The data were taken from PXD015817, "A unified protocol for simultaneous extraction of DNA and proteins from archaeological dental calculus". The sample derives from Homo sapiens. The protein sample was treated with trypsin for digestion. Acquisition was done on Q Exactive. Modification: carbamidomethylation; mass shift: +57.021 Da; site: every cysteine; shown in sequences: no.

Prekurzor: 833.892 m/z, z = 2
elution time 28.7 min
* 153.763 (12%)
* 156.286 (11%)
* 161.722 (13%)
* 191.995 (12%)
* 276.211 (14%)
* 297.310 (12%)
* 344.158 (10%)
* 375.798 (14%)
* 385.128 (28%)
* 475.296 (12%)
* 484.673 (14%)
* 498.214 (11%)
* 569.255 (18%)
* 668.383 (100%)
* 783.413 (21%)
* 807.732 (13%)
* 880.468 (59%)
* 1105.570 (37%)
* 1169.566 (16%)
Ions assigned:
b3 385.128
b4 498.214
b5 569.255
y6 668.383
y7 783.413
y8 880.468
y11-CH4SO 1105.570
y11 1169.566
First choice: SCHLAM[Oxidation]APN[Deamidated]HAVVSR
How sure: good
Modified residues: oxidation on M6 and deamidation on N9
Chemical formula: C68H111N23O22S2
Calculated mass: 1665.7715 Da
Matched intensity: 68%
Cleavages seen: 6 of 14
Protein: Lactotransferrin (LTF, P02788)
Position in protein: 607-621
Observed mass: 1665.769 Da
Stretches of unproven order: S1-H3, M6-A7, H10-R15